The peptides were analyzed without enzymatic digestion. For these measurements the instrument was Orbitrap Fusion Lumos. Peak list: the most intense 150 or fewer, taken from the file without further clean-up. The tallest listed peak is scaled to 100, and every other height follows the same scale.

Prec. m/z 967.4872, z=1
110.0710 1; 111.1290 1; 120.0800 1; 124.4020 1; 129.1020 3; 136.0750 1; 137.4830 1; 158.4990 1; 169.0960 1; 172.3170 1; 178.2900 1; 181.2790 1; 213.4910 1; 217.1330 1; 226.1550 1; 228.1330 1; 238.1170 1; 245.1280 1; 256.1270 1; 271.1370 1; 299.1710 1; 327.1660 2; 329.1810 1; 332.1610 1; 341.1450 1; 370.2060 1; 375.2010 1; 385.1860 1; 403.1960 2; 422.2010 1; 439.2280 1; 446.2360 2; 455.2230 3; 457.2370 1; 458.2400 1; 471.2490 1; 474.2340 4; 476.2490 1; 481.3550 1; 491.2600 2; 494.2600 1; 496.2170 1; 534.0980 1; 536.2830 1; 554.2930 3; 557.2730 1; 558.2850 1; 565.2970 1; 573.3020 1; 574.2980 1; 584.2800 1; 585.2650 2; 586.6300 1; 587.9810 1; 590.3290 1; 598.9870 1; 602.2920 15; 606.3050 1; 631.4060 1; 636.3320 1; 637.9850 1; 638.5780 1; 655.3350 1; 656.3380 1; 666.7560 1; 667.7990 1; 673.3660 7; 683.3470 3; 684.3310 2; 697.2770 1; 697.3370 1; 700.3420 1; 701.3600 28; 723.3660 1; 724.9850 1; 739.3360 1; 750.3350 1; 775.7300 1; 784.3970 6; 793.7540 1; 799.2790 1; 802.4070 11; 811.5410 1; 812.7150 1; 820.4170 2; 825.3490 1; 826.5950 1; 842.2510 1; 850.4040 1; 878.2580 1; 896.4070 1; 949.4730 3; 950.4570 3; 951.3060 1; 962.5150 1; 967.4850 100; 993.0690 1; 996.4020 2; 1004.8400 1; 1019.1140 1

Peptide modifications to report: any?
No modifications to list.

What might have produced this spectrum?
1. FPSAAQVTF (firm)

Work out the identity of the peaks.
immonium F (120.0800) | a2 (217.1330) | internal QV (228.1330) | internal PSA-H2O (238.1170) | b2 (245.1280) | internal PSA (256.1270) | internal AAQ (271.1370) | internal AQV (299.1710) | internal PSAA (327.1660) | internal QVT (329.1810) | b3 (332.1610) | internal AAQV (370.2060) | a4 (375.2010) | b4-H2O (385.1860) | b4 (403.1960) | a5 (446.2360) | internal PSAAQ (455.2230) | b5 (474.2340) | y4-H2O (476.2490) | y4 (494.2600) | internal PSAAQV (554.2930) | y5 (565.2970) | a6 (574.2980) | b6-H2O (584.2800) | b6-NH3 (585.2650) | b6 (602.2920) | y6 (636.3320) | a7 (673.3660) | b7-H2O (683.3470) | b7-NH3 (684.3310) | b7 (701.3600) | y7 (723.3660) | b8-H2O (784.3970) | b8 (802.4070) | y8 (820.4170) | parent-H2O (949.4730) | parent-NH3 (950.4570) | parent (967.4850)

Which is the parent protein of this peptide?
Metalloreductase STEAP3 (STEAP3, Q658P3, Homo sapiens), residues 68 to 76.

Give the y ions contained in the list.
y4, y5, y6, y7 and y8.